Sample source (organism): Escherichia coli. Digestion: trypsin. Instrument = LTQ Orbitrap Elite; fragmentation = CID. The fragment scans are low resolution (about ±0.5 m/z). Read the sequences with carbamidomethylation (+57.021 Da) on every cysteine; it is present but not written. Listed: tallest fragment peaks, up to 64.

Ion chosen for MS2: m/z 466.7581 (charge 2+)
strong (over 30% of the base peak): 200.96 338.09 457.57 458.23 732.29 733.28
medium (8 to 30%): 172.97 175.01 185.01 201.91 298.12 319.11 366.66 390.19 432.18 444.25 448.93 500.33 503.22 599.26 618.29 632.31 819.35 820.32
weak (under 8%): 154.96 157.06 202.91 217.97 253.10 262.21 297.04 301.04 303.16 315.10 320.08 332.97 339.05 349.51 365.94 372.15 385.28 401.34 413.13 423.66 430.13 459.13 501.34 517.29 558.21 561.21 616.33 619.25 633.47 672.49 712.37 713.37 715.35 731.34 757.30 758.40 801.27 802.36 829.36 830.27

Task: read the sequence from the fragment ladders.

The precursor at m/z 466.7581, charge 2+, has a neutral mass of 931.502 Da.

y series from the C-terminal end, starting value H2O + H+ (19.018):
y2 217.97: +198.95 = tentatively A + K/Q, order unknown
y3 319.11: +101.14 = T
y4 432.18: +113.07 = L/I
y5 561.21: +129.03 = E
y6 618.29: +57.08 = G
y7 732.29: +114.00 = N
y8 819.35: +87.06 = S
Final y -> MH+: 113.16 = L/I

b series, N-terminal end first, starting from the mass of a proton (1.007):
b2 200.96: +199.95 = tentatively A + E, or L/I + S, or T + V, order unknown
b3 315.10: +114.14 = N
b4 372.15: +57.05 = G

That gives LSNGELT<198.95>; these steps do not settle the rest. Read L as L or I.

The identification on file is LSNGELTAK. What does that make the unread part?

198.95 Da is AK, whose residues add up to 199.132.
Peptide mass: 931.497 Da (calculated).

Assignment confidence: 99%
Peak identities:
217.97 → y2
319.11 → y3
432.18 → y4
561.21 → y5
618.29 → y6
732.29 → y7
366.66 → y7^2+
819.35 → y8
200.96 → b2
315.10 → b3
372.15 → b4
801.27 → y8-H2O
297.04 → b3-H2O
298.12 → b3-NH3
172.97 → a2
457.57 → parent-H2O^2+
619.25 → y6 isotope
733.28 → y7 isotope
820.32 → y8 isotope